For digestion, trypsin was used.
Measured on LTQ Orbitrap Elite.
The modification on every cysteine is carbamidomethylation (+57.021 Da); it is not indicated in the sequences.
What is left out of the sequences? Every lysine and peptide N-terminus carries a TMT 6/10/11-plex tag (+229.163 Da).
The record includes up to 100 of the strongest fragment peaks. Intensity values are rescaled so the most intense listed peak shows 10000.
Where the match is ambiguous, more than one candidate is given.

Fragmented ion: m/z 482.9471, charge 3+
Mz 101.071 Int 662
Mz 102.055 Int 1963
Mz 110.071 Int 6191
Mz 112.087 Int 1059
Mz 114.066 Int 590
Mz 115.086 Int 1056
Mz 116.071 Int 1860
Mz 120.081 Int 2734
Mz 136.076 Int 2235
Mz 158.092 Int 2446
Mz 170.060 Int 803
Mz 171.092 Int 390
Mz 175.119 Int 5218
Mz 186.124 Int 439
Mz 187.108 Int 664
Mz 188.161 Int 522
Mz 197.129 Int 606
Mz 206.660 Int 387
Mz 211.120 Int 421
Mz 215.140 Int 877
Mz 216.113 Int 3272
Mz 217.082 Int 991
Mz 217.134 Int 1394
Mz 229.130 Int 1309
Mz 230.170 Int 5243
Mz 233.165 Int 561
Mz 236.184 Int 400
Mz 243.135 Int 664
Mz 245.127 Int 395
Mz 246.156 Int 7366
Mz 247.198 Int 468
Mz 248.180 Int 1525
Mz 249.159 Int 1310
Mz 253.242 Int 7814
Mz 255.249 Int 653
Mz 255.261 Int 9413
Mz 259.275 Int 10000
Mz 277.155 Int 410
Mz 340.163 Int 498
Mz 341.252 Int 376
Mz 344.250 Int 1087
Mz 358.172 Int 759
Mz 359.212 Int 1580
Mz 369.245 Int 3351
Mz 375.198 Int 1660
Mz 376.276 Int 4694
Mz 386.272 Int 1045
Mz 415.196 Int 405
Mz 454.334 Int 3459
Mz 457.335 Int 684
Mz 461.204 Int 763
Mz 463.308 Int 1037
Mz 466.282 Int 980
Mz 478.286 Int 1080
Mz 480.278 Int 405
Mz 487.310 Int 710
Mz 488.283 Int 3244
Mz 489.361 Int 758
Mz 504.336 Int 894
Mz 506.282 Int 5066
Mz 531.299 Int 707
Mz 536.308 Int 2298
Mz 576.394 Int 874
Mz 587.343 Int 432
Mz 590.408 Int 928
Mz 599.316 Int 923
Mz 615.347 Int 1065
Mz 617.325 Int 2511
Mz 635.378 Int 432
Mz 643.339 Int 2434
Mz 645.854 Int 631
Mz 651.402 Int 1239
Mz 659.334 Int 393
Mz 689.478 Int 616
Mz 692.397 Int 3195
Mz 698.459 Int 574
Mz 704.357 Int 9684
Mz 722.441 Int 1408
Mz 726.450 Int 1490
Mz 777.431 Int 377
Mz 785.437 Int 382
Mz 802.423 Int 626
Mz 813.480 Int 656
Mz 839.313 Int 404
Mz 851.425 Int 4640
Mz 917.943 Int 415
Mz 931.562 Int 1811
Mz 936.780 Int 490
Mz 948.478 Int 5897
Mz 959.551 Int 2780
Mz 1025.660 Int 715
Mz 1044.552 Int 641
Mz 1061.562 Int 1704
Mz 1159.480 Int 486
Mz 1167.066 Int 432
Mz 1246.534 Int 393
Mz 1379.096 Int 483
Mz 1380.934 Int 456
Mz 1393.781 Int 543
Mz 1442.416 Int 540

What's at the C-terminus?
Arginine [R].

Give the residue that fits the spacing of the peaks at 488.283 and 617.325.
Spacing 129.042 -> glutamate (E), residue mass 129.043.

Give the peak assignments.
m/z 102.055: imm. E
m/z 112.087: imm. R-NH3
m/z 120.081: imm. F
m/z 158.092: y(1)-NH3
m/z 175.119: y(1)
m/z 229.130: y(2)-NH3
m/z 230.170: tag ion
m/z 246.156: y(2)
m/z 358.172: y(3)-NH3
m/z 375.198: y(3)
m/z 386.272: b(1)
m/z 461.204: int. PFSE
m/z 480.278: b(6)^2+
m/z 488.283: y(4)
m/z 599.316: y(5)-H2O
m/z 617.325: y(5)
m/z 704.357: y(6)
m/z 726.450: b(4)-NH3
m/z 813.480: b(5)-NH3
m/z 851.425: y(7)
m/z 931.562: a(6)
m/z 948.478: y(8)
m/z 959.551: b(6)
m/z 1061.562: y(9)

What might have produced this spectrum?
RIPFSEIEAR 0.99

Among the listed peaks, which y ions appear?
y1, y2, y3, y4, y5, y6, y7, y8 and y9.

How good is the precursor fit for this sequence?
m/z (calc) = 482.9471; error = +0.1 ppm.

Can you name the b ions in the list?
b1 and b6.

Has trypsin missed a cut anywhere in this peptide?
The sequence shows 1: after R1.